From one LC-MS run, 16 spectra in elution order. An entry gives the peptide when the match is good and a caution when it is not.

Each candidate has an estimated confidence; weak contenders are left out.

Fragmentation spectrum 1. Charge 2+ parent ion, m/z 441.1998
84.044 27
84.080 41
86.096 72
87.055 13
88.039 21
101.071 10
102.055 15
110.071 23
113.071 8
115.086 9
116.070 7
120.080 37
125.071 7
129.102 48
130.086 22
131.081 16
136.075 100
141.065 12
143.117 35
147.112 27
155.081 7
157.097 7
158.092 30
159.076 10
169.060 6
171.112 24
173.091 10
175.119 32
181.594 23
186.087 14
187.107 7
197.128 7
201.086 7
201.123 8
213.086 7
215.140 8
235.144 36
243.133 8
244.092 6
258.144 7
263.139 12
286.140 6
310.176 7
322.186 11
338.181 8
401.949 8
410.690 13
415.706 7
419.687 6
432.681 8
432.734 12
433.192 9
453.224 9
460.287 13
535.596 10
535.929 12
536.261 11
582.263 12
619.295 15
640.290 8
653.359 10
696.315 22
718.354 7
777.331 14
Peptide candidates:
- NANEMFR (confidence 80%)
Peaks accounted for: 84.04 -> imm. E-H2O, 87.06 -> a1+, 102.06 -> imm. E, 120.08 -> imm. F, 158.09 -> a2+, 169.06 -> b2-NH3+, 175.12 -> y1+, 186.09 -> b2+, 322.19 -> y2+, 432.68 -> precursor-NH3++, 453.22 -> y3+, 582.26 -> y4+, 696.32 -> y5+

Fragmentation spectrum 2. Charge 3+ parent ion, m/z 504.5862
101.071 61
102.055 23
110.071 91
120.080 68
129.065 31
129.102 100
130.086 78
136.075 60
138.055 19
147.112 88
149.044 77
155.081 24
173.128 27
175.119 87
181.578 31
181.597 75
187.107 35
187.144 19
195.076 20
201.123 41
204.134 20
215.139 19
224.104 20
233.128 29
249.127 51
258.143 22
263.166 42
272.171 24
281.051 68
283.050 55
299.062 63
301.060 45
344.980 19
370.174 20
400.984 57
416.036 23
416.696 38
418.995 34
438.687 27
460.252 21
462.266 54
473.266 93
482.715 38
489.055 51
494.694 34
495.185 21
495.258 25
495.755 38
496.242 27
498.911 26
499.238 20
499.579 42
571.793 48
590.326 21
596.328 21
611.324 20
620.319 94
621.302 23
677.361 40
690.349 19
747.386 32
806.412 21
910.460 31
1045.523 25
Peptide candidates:
- GSQPPPAAESQSSLR (confidence 99%)
Peaks accounted for: 101.07 -> imm. Q, 102.06 -> imm. E, 175.12 -> y1+, 370.17 -> b4+, 462.27 -> y4+, 498.91 -> precursor-NH3+++, 571.79 -> y11++, 590.33 -> y5+, 620.32 -> y12++, 677.36 -> y6+, 1045.52 -> y10+

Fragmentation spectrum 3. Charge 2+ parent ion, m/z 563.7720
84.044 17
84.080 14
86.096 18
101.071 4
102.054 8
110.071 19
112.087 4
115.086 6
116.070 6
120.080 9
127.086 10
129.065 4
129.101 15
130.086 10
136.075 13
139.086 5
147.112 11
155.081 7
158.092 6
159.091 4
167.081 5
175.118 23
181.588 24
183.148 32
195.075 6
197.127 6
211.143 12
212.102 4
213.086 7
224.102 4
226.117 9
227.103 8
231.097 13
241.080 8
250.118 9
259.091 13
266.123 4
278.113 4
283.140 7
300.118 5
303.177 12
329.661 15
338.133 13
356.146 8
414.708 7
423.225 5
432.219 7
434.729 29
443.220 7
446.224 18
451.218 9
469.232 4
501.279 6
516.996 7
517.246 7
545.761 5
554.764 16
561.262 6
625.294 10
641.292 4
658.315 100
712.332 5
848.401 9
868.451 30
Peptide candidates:
- EEPLPEEQR (confidence 99%)
Peaks accounted for: 84.04 -> imm. E-H2O, 86.10 -> imm. L/I, 101.07 -> imm. Q, 102.05 -> a1+, 112.09 -> imm. R-NH3, 158.09 -> y1-NH3+, 175.12 -> y1+, 183.15 -> int. PL-CO, 211.14 -> int. PL, 227.10 -> int. EP, 231.10 -> a2+, 241.08 -> b2-H2O+, 259.09 -> b2+, 303.18 -> y2+, 329.66 -> y5++, 338.13 -> b3-H2O+, 356.15 -> b3+, 432.22 -> y3+, 434.73 -> y7++, 451.22 -> b4-H2O+, 469.23 -> b4+, 554.76 -> precursor-H2O++, 561.26 -> y4+, 641.29 -> y5-NH3+, 658.32 -> y5+, 868.45 -> y7+

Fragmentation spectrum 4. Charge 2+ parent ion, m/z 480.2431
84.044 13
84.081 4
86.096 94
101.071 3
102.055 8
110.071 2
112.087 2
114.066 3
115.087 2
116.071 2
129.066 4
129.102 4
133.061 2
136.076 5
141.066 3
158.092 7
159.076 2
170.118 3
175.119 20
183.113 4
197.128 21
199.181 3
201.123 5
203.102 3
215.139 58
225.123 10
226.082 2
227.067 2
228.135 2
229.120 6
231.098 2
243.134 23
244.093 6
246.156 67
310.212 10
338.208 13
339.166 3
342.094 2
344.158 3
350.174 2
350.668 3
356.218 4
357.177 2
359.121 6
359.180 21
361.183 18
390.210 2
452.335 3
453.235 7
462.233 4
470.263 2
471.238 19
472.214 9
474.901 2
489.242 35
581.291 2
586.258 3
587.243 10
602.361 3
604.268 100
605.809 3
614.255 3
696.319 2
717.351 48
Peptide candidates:
- ELVEQEGR (confidence 20%)
- ELVEEQGR (confidence 10%)
The order of two neighbouring residues is in doubt.
Peaks accounted for under the best match: 84.04 -> imm. E-H2O, 86.10 -> imm. L/I, 101.07 -> imm. Q, 102.06 -> a1+, 112.09 -> imm. R-NH3, 158.09 -> y1-NH3+, 175.12 -> y1+, 201.12 -> int. VE-CO, 215.14 -> a2+, 225.12 -> b2-H2O+, 229.12 -> int. VE, 243.13 -> b2+, 339.17 -> int. VEQ-H2O, 344.16 -> y3-NH3+, 350.17 -> y6-H2O++, 350.67 -> y6-NH3++, 357.18 -> int. VEQ, 359.18 -> y6++, 361.18 -> y3+, 453.24 -> b4-H2O+, 470.26 -> int. LVEQ, 472.21 -> y4-NH3+, 489.24 -> y4+, 581.29 -> b5-H2O+, 717.35 -> y6+

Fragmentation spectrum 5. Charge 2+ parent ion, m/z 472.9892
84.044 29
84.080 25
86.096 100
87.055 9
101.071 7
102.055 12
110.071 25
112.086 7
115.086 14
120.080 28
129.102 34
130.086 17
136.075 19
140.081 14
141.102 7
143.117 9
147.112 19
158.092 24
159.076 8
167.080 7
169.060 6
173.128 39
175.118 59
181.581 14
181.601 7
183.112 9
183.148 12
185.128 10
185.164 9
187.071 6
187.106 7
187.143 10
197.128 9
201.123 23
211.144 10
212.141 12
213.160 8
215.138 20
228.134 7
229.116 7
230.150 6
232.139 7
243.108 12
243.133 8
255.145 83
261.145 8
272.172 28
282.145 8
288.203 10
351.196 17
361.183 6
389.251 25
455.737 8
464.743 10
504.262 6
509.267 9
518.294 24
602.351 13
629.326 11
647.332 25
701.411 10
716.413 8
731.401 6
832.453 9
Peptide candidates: no reliable match

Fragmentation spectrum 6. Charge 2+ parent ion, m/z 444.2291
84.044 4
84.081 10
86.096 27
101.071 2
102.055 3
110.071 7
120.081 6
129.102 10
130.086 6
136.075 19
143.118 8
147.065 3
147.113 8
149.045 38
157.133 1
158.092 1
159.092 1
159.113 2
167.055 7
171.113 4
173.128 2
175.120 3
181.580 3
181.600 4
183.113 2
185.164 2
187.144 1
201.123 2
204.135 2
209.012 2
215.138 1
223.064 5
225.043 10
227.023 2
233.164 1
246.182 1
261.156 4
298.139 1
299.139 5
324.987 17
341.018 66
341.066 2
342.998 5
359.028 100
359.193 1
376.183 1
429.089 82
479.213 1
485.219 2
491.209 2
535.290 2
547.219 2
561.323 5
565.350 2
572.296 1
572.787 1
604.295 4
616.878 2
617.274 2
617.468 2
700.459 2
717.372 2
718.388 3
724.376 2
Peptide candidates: unassigned

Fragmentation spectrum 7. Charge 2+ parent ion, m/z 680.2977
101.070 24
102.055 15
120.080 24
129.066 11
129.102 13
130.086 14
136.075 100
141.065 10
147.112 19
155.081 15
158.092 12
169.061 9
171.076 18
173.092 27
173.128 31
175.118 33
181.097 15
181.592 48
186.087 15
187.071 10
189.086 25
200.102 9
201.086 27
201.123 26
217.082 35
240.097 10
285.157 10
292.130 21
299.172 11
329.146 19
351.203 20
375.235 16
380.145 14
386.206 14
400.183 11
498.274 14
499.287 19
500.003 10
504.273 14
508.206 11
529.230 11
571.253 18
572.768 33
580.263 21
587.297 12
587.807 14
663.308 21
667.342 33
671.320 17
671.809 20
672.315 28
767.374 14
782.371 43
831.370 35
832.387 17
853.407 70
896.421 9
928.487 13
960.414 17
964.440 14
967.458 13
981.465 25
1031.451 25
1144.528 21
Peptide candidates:
- AEQAEGM[Oxidation]EFGFK (confidence 99%)
Peaks accounted for: 101.07 -> imm. Q, 102.06 -> imm. E, 120.08 -> imm. F, 129.10 -> y1-H2O+, 130.09 -> y1-NH3+, 147.11 -> y1+, 173.09 -> a2+, 201.09 -> b2+, 329.15 -> b3+, 351.20 -> y3+, 400.18 -> b4+, 498.27 -> y4+, 529.23 -> b5+, 571.25 -> y10-H2O++, 580.26 -> y10++, 767.37 -> y7-CH4SO+, 831.37 -> y7+, 896.42 -> y8-CH4SO+, 960.41 -> y8+, 967.46 -> y9-CH4SO+, 1031.45 -> y9+
Another precursor seems to contribute: SEYQADYESLR, 2+, precursor 680.81. Ions: 175.12 -> y1+, 217.08 -> b2+, 375.24 -> y3+, 380.15 -> b3+, 508.21 -> b4+, 667.34 -> y5+, 782.37 -> y6+, 853.41 -> y7+, 981.47 -> y8+, 1144.53 -> y9+

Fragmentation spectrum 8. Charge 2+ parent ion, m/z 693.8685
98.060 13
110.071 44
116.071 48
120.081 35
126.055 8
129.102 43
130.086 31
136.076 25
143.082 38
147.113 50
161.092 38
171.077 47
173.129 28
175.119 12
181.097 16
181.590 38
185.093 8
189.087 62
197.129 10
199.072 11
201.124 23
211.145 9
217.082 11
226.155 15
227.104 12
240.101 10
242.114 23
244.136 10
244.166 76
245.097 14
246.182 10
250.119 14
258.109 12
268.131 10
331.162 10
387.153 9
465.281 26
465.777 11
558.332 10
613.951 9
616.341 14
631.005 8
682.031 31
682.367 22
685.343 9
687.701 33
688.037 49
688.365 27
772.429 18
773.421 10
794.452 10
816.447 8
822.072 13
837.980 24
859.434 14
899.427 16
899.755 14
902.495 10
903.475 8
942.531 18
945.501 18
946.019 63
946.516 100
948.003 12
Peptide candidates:
- M[Oxidation]PSLGIGVSGPEVK (confidence 90%)
Peaks accounted for: 129.10 -> y1-H2O+, 130.09 -> y1-NH3+, 147.11 -> y1+, 181.10 -> b2-CH4SO+, 245.10 -> b2+, 246.18 -> y2+, 268.13 -> b3-CH4SO+, 616.34 -> y6+, 685.34 -> precursor-NH3++, 772.43 -> y8+, 942.53 -> y10+

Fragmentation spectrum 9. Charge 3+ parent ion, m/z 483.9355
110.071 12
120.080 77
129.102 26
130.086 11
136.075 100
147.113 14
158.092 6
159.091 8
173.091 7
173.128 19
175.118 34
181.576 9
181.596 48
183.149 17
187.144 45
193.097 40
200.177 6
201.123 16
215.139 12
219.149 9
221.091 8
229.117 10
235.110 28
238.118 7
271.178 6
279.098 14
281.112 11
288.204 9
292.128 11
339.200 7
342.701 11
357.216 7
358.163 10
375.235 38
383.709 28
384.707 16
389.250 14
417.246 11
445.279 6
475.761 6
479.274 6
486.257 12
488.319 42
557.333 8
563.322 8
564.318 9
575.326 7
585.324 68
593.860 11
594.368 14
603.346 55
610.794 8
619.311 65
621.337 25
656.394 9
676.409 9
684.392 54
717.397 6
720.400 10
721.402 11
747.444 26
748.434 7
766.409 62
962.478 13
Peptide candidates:
- KVEEVVYDLSIR (confidence 99%)
Peaks accounted for: 136.08 -> imm. Y, 158.09 -> y1-NH3+, 173.13 -> int. LS-CO, 175.12 -> y1+, 200.18 -> a2+, 201.12 -> int. LS, 229.12 -> int. VE, 271.18 -> y2-NH3+, 279.10 -> int. YD, 288.20 -> y2+, 339.20 -> b3-H2O+, 342.70 -> b6++, 357.22 -> b3+, 358.16 -> int. VEE, 375.24 -> y3+, 383.71 -> y6++, 486.26 -> b4+, 488.32 -> y4+, 557.33 -> a5+, 585.32 -> b5+, 603.35 -> y5+, 656.39 -> a6+, 684.39 -> b6+, 766.41 -> y6+, 962.48 -> b8+

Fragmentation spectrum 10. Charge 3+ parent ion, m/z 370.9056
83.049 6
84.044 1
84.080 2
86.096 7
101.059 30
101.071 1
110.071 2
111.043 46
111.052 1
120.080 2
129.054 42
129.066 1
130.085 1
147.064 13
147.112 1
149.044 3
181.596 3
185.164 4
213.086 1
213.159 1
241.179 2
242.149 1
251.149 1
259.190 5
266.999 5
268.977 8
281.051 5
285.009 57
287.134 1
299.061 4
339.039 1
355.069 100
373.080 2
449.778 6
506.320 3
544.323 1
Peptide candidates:
- VLGALLHFLK (confidence 90%)
Peaks accounted for: 84.08 -> imm. K-NH3, 86.10 -> imm. L/I, 110.07 -> imm. H, 120.08 -> imm. F, 130.09 -> y1-NH3+, 147.11 -> y1+, 185.16 -> a2+, 213.16 -> b2+, 449.78 -> y8++, 506.32 -> y9++, 544.32 -> y4+

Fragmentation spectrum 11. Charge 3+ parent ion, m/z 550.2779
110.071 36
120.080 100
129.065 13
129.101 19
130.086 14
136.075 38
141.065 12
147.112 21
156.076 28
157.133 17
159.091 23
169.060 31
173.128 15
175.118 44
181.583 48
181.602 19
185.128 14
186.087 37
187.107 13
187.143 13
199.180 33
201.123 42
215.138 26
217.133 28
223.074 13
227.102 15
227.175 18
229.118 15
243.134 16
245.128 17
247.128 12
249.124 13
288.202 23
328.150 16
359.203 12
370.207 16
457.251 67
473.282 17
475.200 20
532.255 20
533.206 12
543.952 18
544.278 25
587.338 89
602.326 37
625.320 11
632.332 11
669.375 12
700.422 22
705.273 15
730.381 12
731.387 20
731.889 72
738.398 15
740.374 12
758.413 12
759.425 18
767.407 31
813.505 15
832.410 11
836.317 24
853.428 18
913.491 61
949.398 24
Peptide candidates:
- M[Oxidation]EEVEAMLLPETLK (confidence 65%)
- MEEVEAM[Oxidation]LLPETLK (confidence 25%)
The doubt is over which residue is modified.
Peaks accounted for under the best match: 129.10 -> y1-H2O+, 130.09 -> y1-NH3+, 147.11 -> y1+, 544.28 -> precursor-H2O+++, 587.34 -> y5+, 700.42 -> y6+, 705.27 -> b6+, 813.51 -> y7+, 836.32 -> b7+, 949.40 -> b8+

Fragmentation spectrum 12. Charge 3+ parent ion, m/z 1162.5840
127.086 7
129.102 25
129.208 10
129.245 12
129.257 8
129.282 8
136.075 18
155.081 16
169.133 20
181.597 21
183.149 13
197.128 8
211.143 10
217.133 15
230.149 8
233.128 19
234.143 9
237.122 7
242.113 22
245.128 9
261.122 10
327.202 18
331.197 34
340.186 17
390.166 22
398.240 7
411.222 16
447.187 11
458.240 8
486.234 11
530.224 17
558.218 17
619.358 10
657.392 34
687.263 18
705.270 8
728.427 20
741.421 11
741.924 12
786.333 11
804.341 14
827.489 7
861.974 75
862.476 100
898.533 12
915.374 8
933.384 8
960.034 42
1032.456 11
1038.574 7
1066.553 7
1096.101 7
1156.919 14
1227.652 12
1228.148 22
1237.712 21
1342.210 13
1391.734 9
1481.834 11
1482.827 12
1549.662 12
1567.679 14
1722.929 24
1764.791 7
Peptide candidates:
- EEGPYEVEVTYDGVPVPGSPFPLEAVAPTKPSK (confidence 90%)
Peaks accounted for: 127.09 -> int. GP-CO, 129.10 -> y1-H2O+, 136.08 -> imm. Y, 155.08 -> int. GP, 169.13 -> int. VP-CO, 183.15 -> int. PL-CO, 197.13 -> int. VP, 211.14 -> int. PL, 217.13 -> int. PF-CO, 230.15 -> y4++, 233.13 -> int. PY-CO, 234.14 -> y2+, 242.11 -> int. PGS, 245.13 -> int. PF, 261.12 -> int. PY, 327.20 -> int. PTK, 331.20 -> y3+, 340.19 -> int. PLE, 390.17 -> int. PYE, 398.24 -> int. APTK, 411.22 -> int. PLEA, 447.19 -> int. EGPY, 486.23 -> int. PGSPF, 558.22 -> b5-H2O+, 619.36 -> y12++, 657.39 -> y6+, 687.26 -> b6-H2O+, 705.27 -> b6+, 728.43 -> y7+, 741.42 -> y14++, 741.92 -> y14++ 13C, 786.33 -> b7-H2O+, 804.34 -> b7+, 827.49 -> y8+, 861.97 -> y17++, 862.48 -> y17++ 13C, 898.53 -> y9+, 915.37 -> b8-H2O+, 933.38 -> b8+, 960.03 -> y19++, 1032.46 -> b9+, 1227.65 -> y24++, 1228.15 -> y24++ 13C, 1237.71 -> y12+, 1481.83 -> y14+, 1482.83 -> y14+ 13C, 1549.66 -> b14-H2O+, 1567.68 -> b14+, 1722.93 -> y17+

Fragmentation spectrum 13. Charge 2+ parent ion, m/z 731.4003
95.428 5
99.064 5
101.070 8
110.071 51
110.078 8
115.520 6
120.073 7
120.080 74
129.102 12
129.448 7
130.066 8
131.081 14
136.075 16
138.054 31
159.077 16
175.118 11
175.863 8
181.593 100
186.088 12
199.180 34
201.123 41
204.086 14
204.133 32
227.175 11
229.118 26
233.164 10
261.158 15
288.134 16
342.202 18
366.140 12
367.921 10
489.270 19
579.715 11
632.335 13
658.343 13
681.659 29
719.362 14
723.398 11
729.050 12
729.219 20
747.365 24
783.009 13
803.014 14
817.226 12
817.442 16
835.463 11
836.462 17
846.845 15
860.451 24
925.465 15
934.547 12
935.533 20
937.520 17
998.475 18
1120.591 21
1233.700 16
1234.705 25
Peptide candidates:
- DIIFLLDGSANVGK (confidence 99%)
Peaks accounted for: 120.08 -> imm. F, 129.10 -> y1-H2O+, 201.12 -> a2+, 204.13 -> y2+, 229.12 -> b2+, 342.20 -> b3+, 489.27 -> b4+, 632.34 -> y7+, 747.37 -> y8+, 860.45 -> y9+, 1120.59 -> y11+, 1233.70 -> y12+

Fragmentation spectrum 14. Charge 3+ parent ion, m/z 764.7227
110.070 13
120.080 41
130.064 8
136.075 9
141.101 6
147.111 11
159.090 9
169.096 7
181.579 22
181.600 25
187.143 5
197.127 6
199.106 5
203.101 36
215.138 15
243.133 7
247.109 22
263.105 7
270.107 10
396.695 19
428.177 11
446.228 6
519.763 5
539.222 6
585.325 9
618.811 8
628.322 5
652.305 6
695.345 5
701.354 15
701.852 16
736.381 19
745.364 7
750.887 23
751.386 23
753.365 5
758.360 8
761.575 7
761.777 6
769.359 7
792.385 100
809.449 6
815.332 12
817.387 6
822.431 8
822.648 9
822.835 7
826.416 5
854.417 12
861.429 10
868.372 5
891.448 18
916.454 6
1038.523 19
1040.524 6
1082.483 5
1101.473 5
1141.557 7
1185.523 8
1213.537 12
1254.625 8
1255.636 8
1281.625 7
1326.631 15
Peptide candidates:
- ELLTQPGDWTLFVPTNDAFK (confidence 99%)
Peaks accounted for: 120.08 -> imm. F, 147.11 -> y1+, 159.09 -> imm. W, 215.14 -> a2+, 243.13 -> b2+, 270.11 -> int. PGD, 396.70 -> y7++, 428.18 -> int. PTND, 446.23 -> y8++, 519.76 -> y9++, 585.33 -> b5+, 695.35 -> y6+, 792.39 -> y7+, 854.42 -> b8+, 891.45 -> y8+, 1038.52 -> y9+, 1040.52 -> b9+, 1141.56 -> b10+, 1254.63 -> b11+, 1255.64 -> b11+ 13C

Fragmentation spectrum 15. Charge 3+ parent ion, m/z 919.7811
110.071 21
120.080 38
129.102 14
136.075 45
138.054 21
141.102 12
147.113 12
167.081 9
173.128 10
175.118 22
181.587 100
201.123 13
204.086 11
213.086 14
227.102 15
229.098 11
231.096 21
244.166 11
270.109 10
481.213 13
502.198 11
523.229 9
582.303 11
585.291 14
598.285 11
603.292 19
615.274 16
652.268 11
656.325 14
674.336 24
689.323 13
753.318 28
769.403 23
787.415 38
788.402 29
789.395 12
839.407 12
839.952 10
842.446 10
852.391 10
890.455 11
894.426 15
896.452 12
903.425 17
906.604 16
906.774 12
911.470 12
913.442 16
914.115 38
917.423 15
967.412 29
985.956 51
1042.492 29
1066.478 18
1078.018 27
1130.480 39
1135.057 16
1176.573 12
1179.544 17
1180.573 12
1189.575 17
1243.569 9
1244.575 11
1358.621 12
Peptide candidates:
- GTETTLALPMASDLLLYDVTENSM[Oxidation]R (confidence 90%)
Peaks accounted for: 136.08 -> imm. Y, 173.13 -> int. VT-CO, 175.12 -> y1+, 201.12 -> int. VT, 213.09 -> int. TE-H2O, 229.10 -> int. PM, 231.10 -> int. TE, 270.11 -> b3-H2O+, 502.20 -> int. PMASD, 523.23 -> y4+, 585.29 -> b6-H2O+, 603.29 -> b6+, 615.27 -> int. PMASDL, 652.27 -> y5+, 656.33 -> b7-H2O+, 674.34 -> b7+, 689.32 -> y6-CH4SO+, 753.32 -> y6+, 769.40 -> b8-H2O+, 787.42 -> b8+, 852.39 -> y7+, 914.12 -> precursor-NH3+++, 967.41 -> y8+, 985.96 -> y17++, 1042.49 -> y18++, 1066.48 -> y9-CH4SO+, 1078.02 -> y19++, 1130.48 -> y9+, 1176.57 -> y21-NH3++, 1243.57 -> y10+, 1244.58 -> y10+ 13C

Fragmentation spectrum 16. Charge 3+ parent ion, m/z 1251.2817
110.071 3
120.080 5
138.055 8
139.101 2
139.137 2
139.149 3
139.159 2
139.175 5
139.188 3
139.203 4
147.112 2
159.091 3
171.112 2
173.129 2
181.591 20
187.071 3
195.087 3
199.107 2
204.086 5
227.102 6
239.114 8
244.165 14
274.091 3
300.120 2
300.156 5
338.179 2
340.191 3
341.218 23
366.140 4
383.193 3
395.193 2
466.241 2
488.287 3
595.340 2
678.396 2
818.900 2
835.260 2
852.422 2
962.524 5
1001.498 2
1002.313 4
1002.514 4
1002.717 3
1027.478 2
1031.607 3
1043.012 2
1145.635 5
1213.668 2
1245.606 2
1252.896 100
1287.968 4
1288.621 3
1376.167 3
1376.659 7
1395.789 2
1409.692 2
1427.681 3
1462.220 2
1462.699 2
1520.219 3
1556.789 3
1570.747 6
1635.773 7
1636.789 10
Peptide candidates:
- LGELTVTDATPDSLSLSWMVPEGQFDHFLVQYR (confidence 90%)
Peaks accounted for: 110.07 -> imm. H, 120.08 -> imm. F, 159.09 -> imm. W, 171.11 -> b2+, 300.16 -> b3+, 338.18 -> y2+, 466.24 -> y3+, 595.34 -> b6-H2O+, 678.40 -> y5+, 962.52 -> y7+, 1001.50 -> b10+, 1245.61 -> precursor-NH3+++, 1376.17 -> y23++, 1376.66 -> y23++ 13C, 1409.69 -> y11+, 1462.22 -> y25++, 1635.77 -> y13+, 1636.79 -> y13+ 13C

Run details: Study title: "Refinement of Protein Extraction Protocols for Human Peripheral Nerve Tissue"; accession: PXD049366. Source organism: Homo sapiens. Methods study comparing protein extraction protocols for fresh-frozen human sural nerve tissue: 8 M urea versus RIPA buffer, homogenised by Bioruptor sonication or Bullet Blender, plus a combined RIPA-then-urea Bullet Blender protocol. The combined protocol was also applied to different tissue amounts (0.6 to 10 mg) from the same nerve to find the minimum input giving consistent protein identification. The sample: material: sural nerve tissue, fresh frozen; extract: RIPA buffer then 8 M urea, Bullet Blender; dose: 4700 µg tissue. Proteins were subjected to digestion with trypsin. Which instrument and fragmentation? Orbitrap Eclipse and HCD.